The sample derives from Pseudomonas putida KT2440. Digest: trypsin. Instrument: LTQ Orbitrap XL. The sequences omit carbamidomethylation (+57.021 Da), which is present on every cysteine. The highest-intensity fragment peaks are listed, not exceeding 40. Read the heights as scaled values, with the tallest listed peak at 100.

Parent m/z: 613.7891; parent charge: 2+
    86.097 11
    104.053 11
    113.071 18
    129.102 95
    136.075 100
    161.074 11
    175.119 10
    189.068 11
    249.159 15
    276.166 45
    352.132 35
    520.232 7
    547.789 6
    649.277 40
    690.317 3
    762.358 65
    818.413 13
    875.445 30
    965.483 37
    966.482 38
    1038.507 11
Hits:
1. GMYLLEEDTR (99%)
Calculated mass: 1225.5649 Da
Explained intensity: 63%
Cleavages seen: 7 of 9
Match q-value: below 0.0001
Protein match: Pyruvate dehydrogenase E1 component (aceE, Q88QZ5)
Species: Pseudomonas putida
Order not shown by the fragments: G1-M2, E7-D8
Fragment assignments: 136.075 imm. Y | 762.358 y_6 | 276.166 y_2 | 649.277 y_5 | 352.132 b_3 | 875.445 y_7 | 161.074 a_2 | 86.097 imm. L/I | 189.068 b_2 | 1038.507 y_8 | 104.053 imm. M | 175.119 y_1 | 520.232 y_4